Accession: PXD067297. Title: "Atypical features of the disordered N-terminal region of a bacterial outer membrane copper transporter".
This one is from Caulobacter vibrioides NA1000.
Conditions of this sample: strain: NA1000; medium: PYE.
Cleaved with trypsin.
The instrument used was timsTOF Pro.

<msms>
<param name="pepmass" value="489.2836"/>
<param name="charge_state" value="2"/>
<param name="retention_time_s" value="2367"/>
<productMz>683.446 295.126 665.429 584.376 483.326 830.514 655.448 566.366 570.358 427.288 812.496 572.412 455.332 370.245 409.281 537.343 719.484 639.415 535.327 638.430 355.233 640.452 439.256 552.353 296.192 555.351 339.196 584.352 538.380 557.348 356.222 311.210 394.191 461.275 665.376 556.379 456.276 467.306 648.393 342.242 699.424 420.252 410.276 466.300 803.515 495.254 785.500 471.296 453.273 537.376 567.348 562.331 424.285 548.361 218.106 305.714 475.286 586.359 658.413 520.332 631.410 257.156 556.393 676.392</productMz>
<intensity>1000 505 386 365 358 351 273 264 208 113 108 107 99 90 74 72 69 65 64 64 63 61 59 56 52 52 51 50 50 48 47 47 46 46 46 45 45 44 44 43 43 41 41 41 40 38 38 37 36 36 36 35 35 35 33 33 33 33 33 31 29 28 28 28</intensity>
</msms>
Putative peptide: KQLLTVFE
Conf.: high, 99%
Mods: none
Elemental formula: C46H76N10O13
Monoisotopic mass: 976.5593 Da
Precursor mass error: -6.8 ppm
Bond coverage: 6 of 7
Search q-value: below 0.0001
Marked peaks: 683.446 b6, 295.126 y2, 665.429 b6-H2O, 584.376 b5, 483.326 b4, 830.514 b7, 655.448 a6, 566.366 b5-H2O, 427.288 int LLTV, 812.496 b7-H2O, 455.332 a4, 370.245 b3, 355.233 int QLL, 394.191 y3, 461.275 int LTVF, 556.379 a5, 466.300 b4-NH3, 495.254 y4, 567.348 b5-NH3, 257.156 b2